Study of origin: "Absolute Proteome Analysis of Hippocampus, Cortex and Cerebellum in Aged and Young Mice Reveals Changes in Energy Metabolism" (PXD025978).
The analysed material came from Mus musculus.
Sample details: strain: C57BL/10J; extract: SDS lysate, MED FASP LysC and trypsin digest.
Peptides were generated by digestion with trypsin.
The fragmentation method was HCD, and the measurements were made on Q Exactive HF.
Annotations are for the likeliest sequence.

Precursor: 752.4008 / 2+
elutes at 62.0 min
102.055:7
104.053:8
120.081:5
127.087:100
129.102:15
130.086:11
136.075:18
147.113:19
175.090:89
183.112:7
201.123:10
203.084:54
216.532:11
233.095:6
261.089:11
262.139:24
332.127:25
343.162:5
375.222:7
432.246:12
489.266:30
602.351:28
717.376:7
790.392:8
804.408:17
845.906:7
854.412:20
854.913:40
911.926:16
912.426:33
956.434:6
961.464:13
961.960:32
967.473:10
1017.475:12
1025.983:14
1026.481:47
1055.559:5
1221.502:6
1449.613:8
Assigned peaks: 147.113 -> y1, 136.075 -> imm Y, 129.102 -> y1-H2O, 130.086 -> y1-NH3, 1055.559 -> y9, 120.081 -> imm F
Interpretation: TSFLGTGRQVFYK
Confidence: 60%
Next best: TVNTKKDSESAPVK (prob. 15%)
Measured neutral mass: 1502.787 Da
Likely also present: AMEVDERPTEQYSDIGGLDK (3+, m/z 751.68): 203.084 -> b2, 262.139 -> y2, 332.127 -> b3, 375.222 -> y3, 432.246 -> y4, 489.266 -> y5, 602.351 -> y6, 717.376 -> y7, 804.408 -> y8, 967.473 -> y9